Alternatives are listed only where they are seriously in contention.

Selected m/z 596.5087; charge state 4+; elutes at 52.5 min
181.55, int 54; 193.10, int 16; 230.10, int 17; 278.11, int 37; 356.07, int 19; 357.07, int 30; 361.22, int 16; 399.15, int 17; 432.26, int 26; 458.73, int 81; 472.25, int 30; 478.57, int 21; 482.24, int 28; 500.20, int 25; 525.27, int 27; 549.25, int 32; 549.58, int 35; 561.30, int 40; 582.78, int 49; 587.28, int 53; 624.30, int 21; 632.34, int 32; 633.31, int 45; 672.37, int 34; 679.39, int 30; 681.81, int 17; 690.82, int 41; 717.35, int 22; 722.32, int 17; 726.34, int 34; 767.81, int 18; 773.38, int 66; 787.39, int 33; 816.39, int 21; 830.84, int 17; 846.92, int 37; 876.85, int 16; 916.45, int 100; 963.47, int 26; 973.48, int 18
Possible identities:
- (cam)-PKHEFSVDM(ox)TC(cam)EGC(cam)AEAVSR (0.15)
- PK(cam)HEFSVDM(ox)TC(cam)EGC(cam)AEAVSR (0.05)
- PKH(cam)EFSVDM(ox)TC(cam)EGC(cam)AEAVSR (0.05)
Identified fragments for the first candidate:
561.30	y5
632.34	y6
432.26	y4
767.81	b12^2
361.22	y3

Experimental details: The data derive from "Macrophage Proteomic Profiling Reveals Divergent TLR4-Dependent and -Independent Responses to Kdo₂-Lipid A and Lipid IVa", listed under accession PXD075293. Taxonomy: Mus musculus. Conditions of this sample: strain: immortalized bone-marrow-derived macrophages (iBMDM); material: cells; genotype: wild type; treatment: Pam3CSK4 priming then transfected Kdo2-lipid A (double stimulation); time: 6 h priming then 24 h transfection. Cleavage enzyme: trypsin. Instrument and fragmentation method: LTQ Orbitrap Elite, HCD.